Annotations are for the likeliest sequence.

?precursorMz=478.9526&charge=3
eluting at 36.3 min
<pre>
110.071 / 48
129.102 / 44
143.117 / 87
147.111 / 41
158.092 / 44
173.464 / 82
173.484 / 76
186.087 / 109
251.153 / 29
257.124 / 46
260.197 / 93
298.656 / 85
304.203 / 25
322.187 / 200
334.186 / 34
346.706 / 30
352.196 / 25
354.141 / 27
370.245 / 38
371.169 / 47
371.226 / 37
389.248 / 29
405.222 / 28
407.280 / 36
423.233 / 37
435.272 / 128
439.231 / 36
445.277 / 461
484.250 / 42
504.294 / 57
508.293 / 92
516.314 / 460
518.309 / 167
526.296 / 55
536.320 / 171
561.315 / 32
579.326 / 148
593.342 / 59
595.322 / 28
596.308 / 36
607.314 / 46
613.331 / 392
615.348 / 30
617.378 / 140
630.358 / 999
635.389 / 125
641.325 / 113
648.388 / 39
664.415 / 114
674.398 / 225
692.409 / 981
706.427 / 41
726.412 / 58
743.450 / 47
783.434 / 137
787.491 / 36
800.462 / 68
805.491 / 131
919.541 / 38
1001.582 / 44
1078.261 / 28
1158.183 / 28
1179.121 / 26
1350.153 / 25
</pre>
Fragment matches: y1 +K (147.111), y2 +L (260.197), y4 +GQ (445.277), y5 +A (516.314), y6 +N (630.358), y8 +GI (800.462), b3 +IAH (322.187), b4 +L (435.272), b5 +T (536.320), b6 +V (635.389), b7 +G (692.409), b7^2 (346.706), b8 +I (805.491), b9 +N (919.541), y1-18 (129.102), y3-18 (370.245), y3-17 (371.226), y6-17 (613.331), y7-17 (726.412), y8-17 (783.434), b5-18 (518.309), b6-18 (617.378), b7-18 (674.398), b12-18^2 (579.326), a7 (664.415), int. NA-28 (158.092), int. NA (186.087), int. HL (251.153), int. AGQ (257.124), int. HLT-18 (334.186), int. HLT (352.196), int. NAGQ (371.169), int. AHLT (423.233), immonium H (110.071)
Interpretation: IAHLTVGINAGQLK
Confidence in the match: 99%
Formula: C64H111N19O18
Theoretical neutral mass: 1433.8354 Da
Matched intensity: 81%
Observed mass: 1433.836 Da
Order not fixed by the main ion series: I1-H3, G11-Q12

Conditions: The origin of the sample is Schizosaccharomyces japonicus. The study asks which proteins stably or transiently associate with the nuclear poly(A)-binding protein Pab2 in fission yeast Schizosaccharomyces japonicus, as part of work on Pab2's role in centromeric heterochromatin. Biotinylated proteins from a strain expressing Pab2-TurboID were compared with those from the untagged parental strain. Sample conditions: material: vegetative cells; genotype: Pab2-TurboID fusion; treatment: bait: Pab2-TurboID proximity labeling; extract: streptavidin enrichment of biotinylated proteins. The proteins were cleaved with trypsin. Spectra from Orbitrap Fusion, fragmentation method HCD.